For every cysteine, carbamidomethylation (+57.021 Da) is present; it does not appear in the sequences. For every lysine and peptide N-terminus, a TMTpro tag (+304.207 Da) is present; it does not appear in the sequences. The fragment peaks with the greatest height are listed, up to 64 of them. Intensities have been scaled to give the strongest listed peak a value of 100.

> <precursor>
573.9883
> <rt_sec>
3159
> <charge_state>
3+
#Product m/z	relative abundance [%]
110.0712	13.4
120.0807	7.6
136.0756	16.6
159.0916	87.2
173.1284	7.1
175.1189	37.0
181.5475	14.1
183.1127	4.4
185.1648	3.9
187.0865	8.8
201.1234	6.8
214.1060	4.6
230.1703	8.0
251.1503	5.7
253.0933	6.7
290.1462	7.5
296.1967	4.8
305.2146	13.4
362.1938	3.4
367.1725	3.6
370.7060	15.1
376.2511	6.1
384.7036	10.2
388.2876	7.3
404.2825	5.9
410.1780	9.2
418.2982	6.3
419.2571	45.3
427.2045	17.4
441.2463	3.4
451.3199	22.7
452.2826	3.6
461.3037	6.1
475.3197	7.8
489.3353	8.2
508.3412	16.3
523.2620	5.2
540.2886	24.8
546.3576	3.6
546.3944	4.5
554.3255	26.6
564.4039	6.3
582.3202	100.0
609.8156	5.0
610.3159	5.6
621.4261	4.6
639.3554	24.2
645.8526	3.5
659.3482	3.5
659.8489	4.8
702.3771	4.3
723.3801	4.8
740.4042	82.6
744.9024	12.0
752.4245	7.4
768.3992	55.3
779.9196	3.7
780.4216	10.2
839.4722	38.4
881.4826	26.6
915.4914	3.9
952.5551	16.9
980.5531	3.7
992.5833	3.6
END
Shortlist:
#1 NYWLVTVLHDR (confident, 99%)
Matched intensity: 75%; Cleavages seen: 10 of 10; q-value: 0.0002; Source protein: Prolyl-tRNA synthetase associated domain-containing protein 1 (Prorsd1, Q9D820); Neutral mass: 1718.943 Da; Residues the ladder does not order: none
Peak labels:
| m/z | ion |
|---|---|
| 110.0712 | immonium H |
| 136.0756 | immonium Y |
| 159.0916 | immonium W |
| 173.1284 | internal VT-CO |
| 175.1189 | y1 |
| 183.1127 | internal VT-H2O |
| 201.1234 | internal VT |
| 214.1060 | y3²⁺ |
| 251.1503 | internal LH |
| 253.0933 | internal HD |
| 290.1462 | y2 |
| 305.2146 | cleaved tag |
| 362.1938 | y6-NH3²⁺ |
| 370.7060 | y6²⁺ |
| 410.1780 | y3-NH3 |
| 419.2571 | b1 |
| 427.2045 | y3 |
| 523.2620 | y4-NH3 |
| 540.2886 | y4 |
| 554.3255 | a2 |
| 582.3202 | b2 |
| 639.3554 | y5 |
| 723.3801 | y6-NH3 |
| 740.4042 | y6 |
| 768.3992 | b3 |
| 839.4722 | y7 |
| 881.4826 | b4 |
| 952.5551 | y8 |
| 980.5531 | b5 |

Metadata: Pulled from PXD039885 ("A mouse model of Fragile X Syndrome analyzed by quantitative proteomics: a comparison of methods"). Derived from Mus musculus. Recorded for this sample: material: cerebellum; tmt mix: wild type and Fmr1 knockout. Proteins were digested with trypsin. Note that the data were acquired on Orbitrap Eclipse with HCD fragmentation.